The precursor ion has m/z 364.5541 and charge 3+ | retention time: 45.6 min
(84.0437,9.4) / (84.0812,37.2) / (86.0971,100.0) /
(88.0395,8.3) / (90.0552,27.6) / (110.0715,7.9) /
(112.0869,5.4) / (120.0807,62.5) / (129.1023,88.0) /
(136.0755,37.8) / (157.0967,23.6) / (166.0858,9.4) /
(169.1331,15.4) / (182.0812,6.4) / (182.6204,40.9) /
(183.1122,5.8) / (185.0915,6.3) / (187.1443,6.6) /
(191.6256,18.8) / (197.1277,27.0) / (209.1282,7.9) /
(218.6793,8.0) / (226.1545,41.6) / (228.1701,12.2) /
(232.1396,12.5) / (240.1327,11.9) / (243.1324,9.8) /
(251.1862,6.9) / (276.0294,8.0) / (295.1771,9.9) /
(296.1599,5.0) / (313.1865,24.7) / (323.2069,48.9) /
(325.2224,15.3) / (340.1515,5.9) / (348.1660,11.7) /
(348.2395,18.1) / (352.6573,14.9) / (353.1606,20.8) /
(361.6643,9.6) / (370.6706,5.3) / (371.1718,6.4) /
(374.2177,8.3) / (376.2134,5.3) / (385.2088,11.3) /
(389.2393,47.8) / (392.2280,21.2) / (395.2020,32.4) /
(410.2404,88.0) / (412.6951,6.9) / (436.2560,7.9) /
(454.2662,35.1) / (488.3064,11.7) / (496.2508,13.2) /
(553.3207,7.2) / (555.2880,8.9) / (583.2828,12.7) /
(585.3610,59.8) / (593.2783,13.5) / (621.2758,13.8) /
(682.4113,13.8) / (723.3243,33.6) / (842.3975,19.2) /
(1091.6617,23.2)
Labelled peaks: 389.2393: y3 | 488.3064: y4 | 585.3610: y5 | 682.4113: y6 | 226.1545: b2 | 313.1865: b3 | 157.0967: b3(2+) | 410.2404: b4 | 243.1324: y2-H2O | 209.1282: b2-NH3 | 295.1771: b3-H2O | 296.1599: b3-NH3 | 392.2280: b4-H2O | 325.2224: int. PVK | 454.2662: int. PVKE | 84.0437: immonium E-H2O | 84.0812: immonium K-NH3 | 86.0971: immonium L/I
Possible peptides: {"KPSPPPVKEL": "99%"}
Formula: C51H86N12O14 | Calculated monoisotopic mass: 1090.6386 Da | Precursor mass error: +1.7 ppm | Matched intensity: 41% | Backbone bonds with an ion: 6 of 9 | Neutral mass: 1090.640 Da

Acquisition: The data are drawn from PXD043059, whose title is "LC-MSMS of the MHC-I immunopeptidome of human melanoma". Derived from Homo sapiens. Take into account that no protease digestion was applied to these peptides. These spectra were measured on orbitrap.